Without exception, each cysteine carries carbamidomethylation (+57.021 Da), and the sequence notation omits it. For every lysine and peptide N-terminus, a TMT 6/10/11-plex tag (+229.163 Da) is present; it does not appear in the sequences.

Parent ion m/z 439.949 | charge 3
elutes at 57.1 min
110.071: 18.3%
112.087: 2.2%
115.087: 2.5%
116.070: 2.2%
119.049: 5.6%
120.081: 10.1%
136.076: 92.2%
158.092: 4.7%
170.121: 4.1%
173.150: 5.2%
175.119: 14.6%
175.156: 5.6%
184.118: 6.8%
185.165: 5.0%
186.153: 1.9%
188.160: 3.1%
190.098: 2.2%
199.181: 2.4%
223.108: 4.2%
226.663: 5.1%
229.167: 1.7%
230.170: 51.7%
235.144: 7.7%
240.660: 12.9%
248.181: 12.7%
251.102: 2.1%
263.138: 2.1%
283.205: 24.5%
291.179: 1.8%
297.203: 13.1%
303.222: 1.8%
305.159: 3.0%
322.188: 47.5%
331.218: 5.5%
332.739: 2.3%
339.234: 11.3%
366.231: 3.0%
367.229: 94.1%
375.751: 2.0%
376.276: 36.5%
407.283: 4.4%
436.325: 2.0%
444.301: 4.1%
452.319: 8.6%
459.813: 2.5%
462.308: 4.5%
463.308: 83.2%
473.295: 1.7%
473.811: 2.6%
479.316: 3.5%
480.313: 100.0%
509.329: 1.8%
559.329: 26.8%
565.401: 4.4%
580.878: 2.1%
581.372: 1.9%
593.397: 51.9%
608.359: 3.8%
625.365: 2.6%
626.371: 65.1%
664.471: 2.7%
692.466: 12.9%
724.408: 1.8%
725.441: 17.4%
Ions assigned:
- 110.071: immonium H
- 136.076: immonium Y
- 184.118: b1²⁺
- 223.108: int(YS-CO)
- 230.170: cleaved tag
- 235.144: int(VY-CO)
- 240.660: b2²⁺
- 251.102: int(YS)
- 263.138: int(VY)
- 297.203: b3²⁺
- 339.234: a1
- 367.229: b1
- 376.276: y1
- 452.319: a2
- 463.308: y2
- 480.313: b2
- 565.401: a3
- 593.397: b3
- 608.359: y3-H2O
- 626.371: y3
- 664.471: a4
- 692.466: b4
- 725.441: y4
Suggested sequence: HLLVYSK
Est. probability: 98%
Monoisotopic mass: 1316.8222 Da | Explained intensity: 74% | Bonds covered: 6 of 6 | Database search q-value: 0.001 | Observed mass: 1316.825 Da | Peptide ends: one end was not made by the enzyme | Residues the ladder does not order: none

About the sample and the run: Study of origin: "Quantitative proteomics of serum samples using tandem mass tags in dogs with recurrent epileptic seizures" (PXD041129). The material is from Canis lupus. Experimental condition: material: serum. The protease used was trypsin. Note that the instrument was Q Exactive.